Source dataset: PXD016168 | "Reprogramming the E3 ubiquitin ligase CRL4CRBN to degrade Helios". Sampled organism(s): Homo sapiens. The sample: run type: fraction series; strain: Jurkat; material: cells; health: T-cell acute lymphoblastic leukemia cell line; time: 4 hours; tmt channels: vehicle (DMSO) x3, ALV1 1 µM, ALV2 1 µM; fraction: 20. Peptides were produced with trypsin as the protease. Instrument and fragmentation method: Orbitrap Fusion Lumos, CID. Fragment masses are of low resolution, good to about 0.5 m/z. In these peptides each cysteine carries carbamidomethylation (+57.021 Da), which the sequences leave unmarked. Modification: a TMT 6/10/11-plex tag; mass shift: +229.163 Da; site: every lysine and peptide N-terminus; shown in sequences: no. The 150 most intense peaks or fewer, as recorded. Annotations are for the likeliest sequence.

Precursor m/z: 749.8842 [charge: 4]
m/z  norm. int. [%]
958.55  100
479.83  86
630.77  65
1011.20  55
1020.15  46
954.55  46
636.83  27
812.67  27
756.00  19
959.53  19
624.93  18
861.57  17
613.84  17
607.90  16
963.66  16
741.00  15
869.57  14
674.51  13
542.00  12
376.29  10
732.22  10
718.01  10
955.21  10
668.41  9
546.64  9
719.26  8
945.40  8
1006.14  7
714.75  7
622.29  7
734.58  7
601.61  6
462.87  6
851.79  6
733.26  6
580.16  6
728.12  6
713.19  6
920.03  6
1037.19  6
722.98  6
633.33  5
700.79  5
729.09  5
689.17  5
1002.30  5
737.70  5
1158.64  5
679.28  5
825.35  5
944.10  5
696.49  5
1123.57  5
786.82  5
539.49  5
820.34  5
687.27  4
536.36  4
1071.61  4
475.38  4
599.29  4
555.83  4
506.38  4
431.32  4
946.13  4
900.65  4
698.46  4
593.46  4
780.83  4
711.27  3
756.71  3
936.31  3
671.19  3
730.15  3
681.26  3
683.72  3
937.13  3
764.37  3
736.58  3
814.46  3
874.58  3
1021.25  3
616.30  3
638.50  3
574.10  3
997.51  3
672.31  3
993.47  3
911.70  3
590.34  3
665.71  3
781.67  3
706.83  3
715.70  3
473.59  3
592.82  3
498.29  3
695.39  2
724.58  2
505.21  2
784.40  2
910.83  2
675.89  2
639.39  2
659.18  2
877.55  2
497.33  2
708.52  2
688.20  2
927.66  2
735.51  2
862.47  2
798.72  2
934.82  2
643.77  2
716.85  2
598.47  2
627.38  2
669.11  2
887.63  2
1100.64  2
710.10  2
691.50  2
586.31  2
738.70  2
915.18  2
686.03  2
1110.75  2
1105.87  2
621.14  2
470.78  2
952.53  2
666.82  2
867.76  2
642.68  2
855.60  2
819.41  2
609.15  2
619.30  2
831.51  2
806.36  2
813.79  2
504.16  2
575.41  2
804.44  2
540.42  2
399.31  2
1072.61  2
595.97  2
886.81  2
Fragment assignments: 633.33 y(5) | 861.57 y(7) | 958.55 y(8) | 479.83 y(8)²⁺ | 1071.61 y(9) | 1158.64 y(10) | 630.77 y(11)²⁺ | 593.46 b(3) | 1110.75 b(8) | 756.00 b(12)²⁺ | 812.67 b(13)²⁺ | 869.57 b(14)²⁺ | 963.66 b(16)²⁺ | 1020.15 b(17)²⁺ | 954.55 b(16)-H2O²⁺ | 1011.20 b(17)-H2O²⁺ | 862.47 y(7) M+1 | 959.53 y(8) M+1 | 1072.61 y(9) M+1
Top hit: LSYPPHSVSPTDINTSLPPMSSFHR (very strong)
Formula: C131[13C]4H207N34[15N]O40S
Monoisotopic mass: 2995.5065 Da
Mass error: +0.4 ppm
Explained intensity: 48%
Residues whose order the peaks leave open: L1-Y3, P4-V8, S9-D12, P19-M20, S21-R25